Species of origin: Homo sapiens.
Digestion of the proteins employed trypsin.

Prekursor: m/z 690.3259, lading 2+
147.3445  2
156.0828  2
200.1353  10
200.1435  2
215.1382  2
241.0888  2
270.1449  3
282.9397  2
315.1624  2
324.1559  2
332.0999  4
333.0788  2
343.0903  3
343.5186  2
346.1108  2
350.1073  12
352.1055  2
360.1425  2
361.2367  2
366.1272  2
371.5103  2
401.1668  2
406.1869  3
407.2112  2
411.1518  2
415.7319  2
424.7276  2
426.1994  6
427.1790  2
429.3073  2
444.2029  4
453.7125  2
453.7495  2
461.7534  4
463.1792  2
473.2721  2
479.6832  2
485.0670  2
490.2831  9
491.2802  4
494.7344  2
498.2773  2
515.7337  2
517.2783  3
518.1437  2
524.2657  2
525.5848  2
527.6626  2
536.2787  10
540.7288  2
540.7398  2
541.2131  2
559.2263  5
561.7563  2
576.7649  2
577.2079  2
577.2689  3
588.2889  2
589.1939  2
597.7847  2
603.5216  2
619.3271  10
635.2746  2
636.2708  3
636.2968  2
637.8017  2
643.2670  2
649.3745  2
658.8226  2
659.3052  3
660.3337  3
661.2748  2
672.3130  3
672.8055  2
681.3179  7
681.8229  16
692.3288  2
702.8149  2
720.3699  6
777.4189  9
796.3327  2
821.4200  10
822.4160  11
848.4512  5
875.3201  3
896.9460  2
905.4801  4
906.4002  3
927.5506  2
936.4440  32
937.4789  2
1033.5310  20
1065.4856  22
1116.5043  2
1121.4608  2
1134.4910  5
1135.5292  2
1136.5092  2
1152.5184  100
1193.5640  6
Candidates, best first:
1. [Carbamidomethyl]-GLSEDTTEETLK 70%
2. none of these 30%
Measured neutral mass: 1378.637 Da
Fragment annotation: 361.2367 y3+ | 490.2831 y4+ | 619.3271 y5+ | 720.3699 y6+ | 821.4200 y7+ | 936.4440 y8+ | 1065.4856 y9+ | 1152.5184 y10+ | 576.7649 y10++ | 315.1624 b3+ | 444.2029 b4+ | 559.2263 b5+ | 1134.4910 y10-H2O+ | 426.1994 b4-H2O+ | 541.2131 b5-H2O+ | 200.1353 a2+ | 681.3179 parent-H2O++ | 215.1382 int(TL) | 577.2689 y10++ 13C